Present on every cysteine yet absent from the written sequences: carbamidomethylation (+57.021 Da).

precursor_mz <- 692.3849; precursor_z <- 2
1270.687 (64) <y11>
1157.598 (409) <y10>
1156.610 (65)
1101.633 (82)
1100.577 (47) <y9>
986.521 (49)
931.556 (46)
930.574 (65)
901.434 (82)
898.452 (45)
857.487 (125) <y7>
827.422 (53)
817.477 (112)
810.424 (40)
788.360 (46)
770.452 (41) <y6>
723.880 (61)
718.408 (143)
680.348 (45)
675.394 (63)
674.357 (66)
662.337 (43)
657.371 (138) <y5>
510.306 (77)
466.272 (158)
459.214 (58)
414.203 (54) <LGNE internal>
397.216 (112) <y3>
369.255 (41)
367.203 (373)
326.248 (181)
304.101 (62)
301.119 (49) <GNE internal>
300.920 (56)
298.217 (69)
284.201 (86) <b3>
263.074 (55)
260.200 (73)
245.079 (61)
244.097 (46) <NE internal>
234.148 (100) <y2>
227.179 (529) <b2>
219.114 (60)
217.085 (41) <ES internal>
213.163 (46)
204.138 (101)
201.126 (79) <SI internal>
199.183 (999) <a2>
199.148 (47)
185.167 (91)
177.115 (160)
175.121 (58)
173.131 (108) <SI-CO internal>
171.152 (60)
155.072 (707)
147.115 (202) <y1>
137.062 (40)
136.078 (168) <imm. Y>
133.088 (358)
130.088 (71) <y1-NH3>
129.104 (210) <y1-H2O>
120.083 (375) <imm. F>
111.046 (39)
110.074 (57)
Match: ILGNESIFLYSK, probability 90%
PTMs: none; Chemical formula: C65H102N14O19; Theoretical neutral mass: 1382.7446 Da; Precursor mass error: +7.7 ppm; Bonds covered: 9 of 11

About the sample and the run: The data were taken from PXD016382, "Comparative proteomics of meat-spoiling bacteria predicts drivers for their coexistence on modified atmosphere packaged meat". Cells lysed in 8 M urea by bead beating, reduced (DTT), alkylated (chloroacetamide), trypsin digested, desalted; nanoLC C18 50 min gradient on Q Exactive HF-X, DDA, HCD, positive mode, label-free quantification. Experimental condition: material: bacterial cells; medium: meat simulation medium; time: exponential growth phase. The digesting enzyme was trypsin. The spectra come from Q Exactive HF-X, and fragmentation was by HCD.